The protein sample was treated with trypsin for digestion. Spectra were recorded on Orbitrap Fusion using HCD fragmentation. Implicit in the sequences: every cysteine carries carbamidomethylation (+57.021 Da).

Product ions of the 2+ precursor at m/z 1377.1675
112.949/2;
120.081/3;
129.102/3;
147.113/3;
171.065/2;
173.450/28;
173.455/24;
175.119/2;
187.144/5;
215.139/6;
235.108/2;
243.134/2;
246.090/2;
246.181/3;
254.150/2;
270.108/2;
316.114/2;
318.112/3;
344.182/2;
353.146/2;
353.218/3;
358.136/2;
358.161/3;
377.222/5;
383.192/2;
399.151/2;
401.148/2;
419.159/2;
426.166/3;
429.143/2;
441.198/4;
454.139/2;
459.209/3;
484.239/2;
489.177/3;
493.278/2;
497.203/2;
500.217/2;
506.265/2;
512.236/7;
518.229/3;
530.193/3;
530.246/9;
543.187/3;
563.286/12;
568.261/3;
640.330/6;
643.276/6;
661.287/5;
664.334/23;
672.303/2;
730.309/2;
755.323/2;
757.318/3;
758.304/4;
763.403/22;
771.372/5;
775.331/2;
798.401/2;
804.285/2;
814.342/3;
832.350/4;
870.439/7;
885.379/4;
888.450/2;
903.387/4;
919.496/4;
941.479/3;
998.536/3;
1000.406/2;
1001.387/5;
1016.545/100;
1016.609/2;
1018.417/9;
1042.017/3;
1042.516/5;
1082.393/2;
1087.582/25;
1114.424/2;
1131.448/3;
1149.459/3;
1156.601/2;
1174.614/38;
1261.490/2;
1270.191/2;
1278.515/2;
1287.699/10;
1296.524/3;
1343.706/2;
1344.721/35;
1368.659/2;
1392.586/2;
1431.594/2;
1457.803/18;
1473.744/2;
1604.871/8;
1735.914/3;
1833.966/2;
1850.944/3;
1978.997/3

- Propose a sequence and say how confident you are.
  TLEDAMNGADMFLGLSAPGVVTGEMVK
Estimated confidence: 99%

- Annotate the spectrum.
  1016.545: y10, 1174.614: y12, 1344.721: y14, 1087.582: y11, 664.334: y6, 763.403: y7, 1457.803: y15, 563.286: y5, 1287.699: y13, 530.246: b5, 1018.417: b10, 1604.871: y16, 512.236: b5-H2O, 215.139: b2, 643.276: b6-H2O, 1001.387: b10-NH3, 377.222: y3, 187.144: a2, 661.287: b6, 832.350: b8, 885.379: b9-H2O, 758.304: b7-NH3, 919.496: y9, 903.387: b9, 441.198: b4-H2O, 318.112: int. DAM, 353.218: int. PGVV, 1850.944: y18, 246.181: y2, 129.102: y1-H2O, 147.113: y1, 998.536: y10-H2O, 1131.448: b11-H2O, 358.161: int. LED, 814.342: b8-H2O, 120.081: imm(F), 1149.459: b11, 1978.997: y20, 1735.914: y17, 757.318: b7-H2O, 459.209: b4, 1296.524: b12, 1368.659: precursor-NH3++, 316.114: int. EDA, 1000.406: b10-H2O, 254.150: int. PGV, 1278.515: b12-H2O, 506.265: y4, 419.159: int. TGEM, 243.134: int. LE, 246.090: int. MN, 344.182: b3, 1156.601: y12-H2O, 358.136: int. NGAD, 775.331: b7, 1392.586: b13-NH3